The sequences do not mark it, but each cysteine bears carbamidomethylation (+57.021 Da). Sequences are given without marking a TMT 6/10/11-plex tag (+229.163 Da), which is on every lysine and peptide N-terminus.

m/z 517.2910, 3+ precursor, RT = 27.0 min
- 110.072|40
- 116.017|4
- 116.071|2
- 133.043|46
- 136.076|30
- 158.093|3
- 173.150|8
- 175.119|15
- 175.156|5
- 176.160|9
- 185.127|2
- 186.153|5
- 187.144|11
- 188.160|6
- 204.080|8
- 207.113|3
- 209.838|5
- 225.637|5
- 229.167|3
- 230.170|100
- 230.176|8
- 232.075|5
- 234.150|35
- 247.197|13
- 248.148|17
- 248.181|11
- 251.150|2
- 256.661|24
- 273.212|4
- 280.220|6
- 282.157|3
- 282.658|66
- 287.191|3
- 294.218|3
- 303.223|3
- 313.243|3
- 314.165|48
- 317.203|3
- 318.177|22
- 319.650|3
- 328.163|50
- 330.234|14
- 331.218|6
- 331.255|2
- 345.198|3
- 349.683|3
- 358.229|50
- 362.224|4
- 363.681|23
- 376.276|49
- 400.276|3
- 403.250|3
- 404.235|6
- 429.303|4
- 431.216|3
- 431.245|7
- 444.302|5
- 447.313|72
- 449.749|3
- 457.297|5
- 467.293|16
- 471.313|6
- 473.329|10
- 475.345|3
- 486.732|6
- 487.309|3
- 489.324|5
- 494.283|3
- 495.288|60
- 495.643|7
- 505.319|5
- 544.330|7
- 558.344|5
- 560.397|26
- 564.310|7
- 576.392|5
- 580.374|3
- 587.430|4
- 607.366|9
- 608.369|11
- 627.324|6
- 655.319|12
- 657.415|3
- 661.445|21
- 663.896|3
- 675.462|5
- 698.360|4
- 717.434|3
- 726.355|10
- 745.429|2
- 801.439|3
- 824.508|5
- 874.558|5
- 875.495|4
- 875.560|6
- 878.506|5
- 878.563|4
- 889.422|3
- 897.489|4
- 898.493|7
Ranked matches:
1. QHCAYTIAK (prob. 99%)
Precursor error: +1.5 ppm
Cleavages seen: 8 of 8
Protein: Hydroxysteroid dehydrogenase-like protein 2 (HSDL2, Q6YN16)
Position in protein: 164-172
Taxon: Homo sapiens
Neutral mass: 1548.851 Da
Order not fixed by the main ion series: none
Assignments: 110.072 = immonium H, 133.043 = immonium C(cam), 136.076 = immonium Y, 185.127 = IA internal, 204.080 = CA-CO internal, 230.170 = cleaved tag, 232.075 = CA internal, 248.148 = b2++, 319.650 = b3-NH3++, 328.163 = b3++, 330.234 = a1, 358.229 = b1, 363.681 = b4++, 376.276 = y1, 429.303 = y2-H2O, 447.313 = y2, 467.293 = a2, 486.732 = b6-H2O++, 495.288 = b2, 560.397 = y3, 627.324 = a3, 655.319 = b3, 661.445 = y4, 698.360 = a4, 726.355 = b4, 824.508 = y5, 889.422 = b5

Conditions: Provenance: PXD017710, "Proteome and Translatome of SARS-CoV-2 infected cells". The specimen is from Homo sapiens. Conditions of this sample: run type: fraction series; material: cells; fraction: 5. Proteins were subjected to digestion with trypsin. Run on Q Exactive HF, fragmented with HCD.